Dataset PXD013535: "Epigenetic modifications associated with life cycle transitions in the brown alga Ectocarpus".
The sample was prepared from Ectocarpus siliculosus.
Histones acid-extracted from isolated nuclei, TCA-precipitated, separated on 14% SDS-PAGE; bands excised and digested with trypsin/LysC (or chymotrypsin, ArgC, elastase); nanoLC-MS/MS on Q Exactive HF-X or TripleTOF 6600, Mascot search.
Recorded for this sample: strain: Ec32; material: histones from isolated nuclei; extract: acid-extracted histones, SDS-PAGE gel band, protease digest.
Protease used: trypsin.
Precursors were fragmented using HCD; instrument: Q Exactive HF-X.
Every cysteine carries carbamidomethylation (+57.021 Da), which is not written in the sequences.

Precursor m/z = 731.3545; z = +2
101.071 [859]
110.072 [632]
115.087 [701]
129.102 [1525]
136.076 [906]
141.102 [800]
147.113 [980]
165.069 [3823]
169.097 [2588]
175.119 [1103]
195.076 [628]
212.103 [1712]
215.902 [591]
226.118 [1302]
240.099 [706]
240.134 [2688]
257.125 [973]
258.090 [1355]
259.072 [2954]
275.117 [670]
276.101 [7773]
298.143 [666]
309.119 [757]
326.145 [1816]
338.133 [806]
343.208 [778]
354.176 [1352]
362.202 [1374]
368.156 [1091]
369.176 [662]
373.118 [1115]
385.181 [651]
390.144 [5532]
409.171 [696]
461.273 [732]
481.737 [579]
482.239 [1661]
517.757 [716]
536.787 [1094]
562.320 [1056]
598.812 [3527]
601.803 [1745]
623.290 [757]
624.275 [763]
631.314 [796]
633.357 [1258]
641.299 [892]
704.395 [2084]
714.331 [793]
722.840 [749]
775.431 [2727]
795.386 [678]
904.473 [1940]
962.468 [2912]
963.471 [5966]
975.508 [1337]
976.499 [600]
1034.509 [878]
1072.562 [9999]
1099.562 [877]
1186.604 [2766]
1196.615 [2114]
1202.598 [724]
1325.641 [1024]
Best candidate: M[Oxidation]QNPAEAAATVSGAK
Est. probability: 99%
Close rivals: n/a
PTMs: oxidation on M1
Monoisotopic mass: 1460.6929 Da
Error: +1.0 ppm
Intensity explained: 53%
Bonds covered: 11 of 14
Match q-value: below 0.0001
Taxon: Ectocarpus siliculosus
Precursor neutral mass: 1460.694 Da
Order taken from the database: M1-Q2, S12-A14
Fragment assignments: 101.07 = imm Q | 129.10 = y1-H2O | 141.10 = internal-PA-CO | 147.11 = y1 | 169.10 = internal-PA | 212.10 = b2-CH4SO | 258.09 = b2-H2O | 259.07 = b2-NH3 | 276.10 = b2 | 326.15 = b3-CH4SO | 362.20 = y4 | 369.18 = internal-PAEA | 373.12 = b3-NH3 | 390.14 = b3 | 461.27 = y5 | 536.79 = y12++ | 562.32 = y6 | 633.36 = y7 | 704.40 = y8 | 722.84 = prec-NH3++ | 775.43 = y9 | 904.47 = y10 | 975.51 = y11 | 1072.56 = y12 | 1186.60 = y13